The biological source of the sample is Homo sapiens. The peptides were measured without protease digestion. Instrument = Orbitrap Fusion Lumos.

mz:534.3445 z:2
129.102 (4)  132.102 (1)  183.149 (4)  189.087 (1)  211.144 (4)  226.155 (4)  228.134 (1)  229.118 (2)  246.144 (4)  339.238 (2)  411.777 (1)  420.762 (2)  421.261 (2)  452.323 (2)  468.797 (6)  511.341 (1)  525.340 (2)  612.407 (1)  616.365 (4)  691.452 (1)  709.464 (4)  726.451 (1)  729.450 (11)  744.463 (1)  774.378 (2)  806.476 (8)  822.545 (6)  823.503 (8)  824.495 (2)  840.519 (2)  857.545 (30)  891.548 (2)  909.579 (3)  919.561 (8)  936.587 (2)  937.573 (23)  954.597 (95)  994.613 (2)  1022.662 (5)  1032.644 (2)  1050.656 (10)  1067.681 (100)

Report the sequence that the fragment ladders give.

Precursor record: m/z 534.3445 | charge 2+ | neutral mass 1066.674 Da.

y series read C-terminus first; origin at water plus a proton (19.018):
y1 132.102: +113.084 = L/I
y2 246.144: +114.042 = N
y? 616.365: +370.221 = a stretch of undetermined residues
y? 729.450: +113.085 = L/I
y? 857.545: +128.095 = K
y? 954.597: +97.052 = P
Between the last y ion and the whole peptide (MH+): 113.08 = L/I

b ions: N-terminus first, starting mass one proton (1.007):
b2 211.144: +210.137 = a gap that fits L/I + P (order open)
b3 339.238: +128.094 = K
b4 452.323: +113.085 = L/I
b6 709.464: +257.141 = a gap that fits E + K, or R + T (order open)
b7 822.545: +113.081 = L/I
b8 936.587: +114.042 = N
Going from the last b ion to the whole peptide (MH+ minus water): 113.08 = L/I

So far the sequence reads LPKL[257.141 Da]LNL, with masses in place of the unread parts. L is written for L/I.

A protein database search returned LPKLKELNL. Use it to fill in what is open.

257.141: KE, 257.138 by calculation
The peptide's calculated mass is 1066.675 Da.

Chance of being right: 99%
Explained peaks: 132.102 is y1, 183.149 is a2, 211.144 is b2, 226.155 is internal PK, 228.134 is y2-H2O, 229.118 is y2-NH3, 246.144 is y2, 339.238 is b3, 411.777 is b7++, 420.762 is y7-NH3++, 452.323 is b4, 468.797 is b8++, 525.340 is precursor-H2O++, 616.365 is y5, 691.452 is b6-H2O, 709.464 is b6, 729.450 is y6, 822.545 is b7, 840.519 is y7-NH3, 857.545 is y7, 919.561 is b8-NH3, 936.587 is b8, 937.573 is y8-NH3, 954.597 is y8, 1067.681 is precursor